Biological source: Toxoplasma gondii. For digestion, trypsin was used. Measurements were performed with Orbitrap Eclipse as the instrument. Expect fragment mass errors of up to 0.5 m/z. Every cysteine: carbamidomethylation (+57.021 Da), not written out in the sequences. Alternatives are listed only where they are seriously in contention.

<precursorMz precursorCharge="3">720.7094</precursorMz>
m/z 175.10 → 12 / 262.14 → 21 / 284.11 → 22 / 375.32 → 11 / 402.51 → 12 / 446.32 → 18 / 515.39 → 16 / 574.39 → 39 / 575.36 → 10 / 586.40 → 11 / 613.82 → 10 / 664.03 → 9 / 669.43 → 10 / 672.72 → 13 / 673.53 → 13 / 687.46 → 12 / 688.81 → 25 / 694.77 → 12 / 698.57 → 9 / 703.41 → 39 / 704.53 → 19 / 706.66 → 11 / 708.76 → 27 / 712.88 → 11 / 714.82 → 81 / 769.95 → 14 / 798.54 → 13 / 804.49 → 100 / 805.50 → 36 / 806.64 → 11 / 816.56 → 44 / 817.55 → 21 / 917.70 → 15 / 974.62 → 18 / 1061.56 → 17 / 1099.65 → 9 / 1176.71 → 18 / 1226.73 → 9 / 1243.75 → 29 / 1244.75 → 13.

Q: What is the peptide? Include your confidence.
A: KTATIATEPADSGITEQAISR (almost certain, 99%)

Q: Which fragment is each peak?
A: 175.10 [y1], 262.14 [y2], 375.32 [y3], 446.32 [y4], 515.39 [b5], 574.39 [y5], 575.36 [y5 M+1], 586.40 [b6], 664.03 [y13-18^2], 669.43 [b7-18], 672.72 [y13^2], 687.46 [b7], 703.41 [y6], 704.53 [y6 M+1], 714.82 [precursor-18^3], 798.54 [b8-18], 804.49 [y7], 805.50 [y7 M+1], 816.56 [b8], 817.55 [b8 M+1], 917.70 [y8], 974.62 [y9], 1061.56 [y10], 1099.65 [b11], 1176.71 [y11], 1243.75 [b13], 1244.75 [b13 M+1]

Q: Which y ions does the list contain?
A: y1, y2, y3, y4, y5, y6, y7, y8, y9, y10, y11 and y13.

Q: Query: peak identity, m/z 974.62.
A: The ion y9 gives the peak at m/z 974.62; it corresponds to the last 9 residues (GITEQAISR), charge 1+.

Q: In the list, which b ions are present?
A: b5, b6, b7, b8, b11 and b13.